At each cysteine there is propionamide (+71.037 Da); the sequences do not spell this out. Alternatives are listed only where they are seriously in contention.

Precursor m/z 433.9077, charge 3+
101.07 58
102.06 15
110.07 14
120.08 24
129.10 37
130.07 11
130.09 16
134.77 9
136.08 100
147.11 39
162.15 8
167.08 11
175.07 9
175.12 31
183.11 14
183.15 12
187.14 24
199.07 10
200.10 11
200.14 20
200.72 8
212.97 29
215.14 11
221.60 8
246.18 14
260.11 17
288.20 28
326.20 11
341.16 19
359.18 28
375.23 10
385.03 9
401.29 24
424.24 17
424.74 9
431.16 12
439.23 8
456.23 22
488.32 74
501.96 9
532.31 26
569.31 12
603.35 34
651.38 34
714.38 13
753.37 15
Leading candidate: QMVPLQASAQVK (confidence 0.99)
Mods: none | Elemental formula: C56H98N16O17S | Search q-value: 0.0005 | Species: Bos taurus | Precursor neutral mass: 1298.701 Da
Annotated peaks: 101.07 = a1 | 129.10 = y1-H2O | 130.09 = y1-NH3 | 147.11 = y1 | 246.18 = y2 | 260.11 = b2 | 341.16 = b3-H2O | 359.18 = b3 | 456.23 = b4 | 532.31 = y5 | 569.31 = b5 | 603.35 = y6 | 714.38 = y7-NH3

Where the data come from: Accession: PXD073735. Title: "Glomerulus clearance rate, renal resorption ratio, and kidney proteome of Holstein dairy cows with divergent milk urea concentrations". Biological source: Bos taurus. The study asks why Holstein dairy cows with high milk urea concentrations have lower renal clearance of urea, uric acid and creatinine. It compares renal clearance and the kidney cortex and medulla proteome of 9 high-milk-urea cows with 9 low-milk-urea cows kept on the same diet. Sample conditions: strain: German Holstein; material: kidney cortex and medulla; medium: total mixed ration, 15% crude protein. The peptides come from proteins digested with trypsin. MS used: Q Exactive HF.